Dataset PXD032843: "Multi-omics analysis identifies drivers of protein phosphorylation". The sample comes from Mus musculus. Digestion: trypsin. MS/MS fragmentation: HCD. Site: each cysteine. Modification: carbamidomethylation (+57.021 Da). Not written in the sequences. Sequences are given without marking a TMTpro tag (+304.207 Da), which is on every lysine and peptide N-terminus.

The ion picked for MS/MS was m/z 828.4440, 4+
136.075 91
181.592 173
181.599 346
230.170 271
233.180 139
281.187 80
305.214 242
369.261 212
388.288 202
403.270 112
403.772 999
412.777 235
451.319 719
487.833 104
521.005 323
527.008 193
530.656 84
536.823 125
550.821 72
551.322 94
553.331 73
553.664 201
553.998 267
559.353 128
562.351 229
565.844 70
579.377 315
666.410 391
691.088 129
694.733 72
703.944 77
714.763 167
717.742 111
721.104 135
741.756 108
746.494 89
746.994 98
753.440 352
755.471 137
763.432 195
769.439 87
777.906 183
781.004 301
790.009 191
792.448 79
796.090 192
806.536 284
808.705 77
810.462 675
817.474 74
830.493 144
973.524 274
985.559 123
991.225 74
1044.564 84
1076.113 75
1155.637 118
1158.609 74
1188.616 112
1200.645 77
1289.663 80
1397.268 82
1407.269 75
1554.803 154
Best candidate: KS(+79.97)PVGKS(+79.97)PPATGSAYGSSQK
Conf.: 99%
Calculated monoisotopic mass: 3309.7518 Da
Bond coverage: 13 of 19
Protein: Thyroid hormone receptor-associated protein 3 (Thrap3, Q569Z6)
Position in protein: 314-333
Taxon: Mus musculus
Residues the ladder does not order: S2-V4, G5-K6, P8-A10, G12-S13
Ions assigned: 136.075 -> Y immonium, 305.214 -> intact tag, 369.261 -> b1 2+, 403.772 -> b2-H3PO4 2+, 451.319 -> y1, 530.656 -> b6 3+, 550.821 -> b4 2+, 551.322 -> b4 2+ M+1, 562.351 -> y2-NH3, 579.377 -> y2, 666.410 -> y3, 746.494 -> b6-H3PO4 2+, 746.994 -> b6-H3PO4 2+ M+1, 753.440 -> y4, 777.906 -> y13 2+, 792.448 -> y5-H2O, 806.536 -> b2-H3PO4, 810.462 -> y5, 973.524 -> y6, 1044.564 -> y7, 1188.616 -> y9, 1289.663 -> y10, 1554.803 -> y13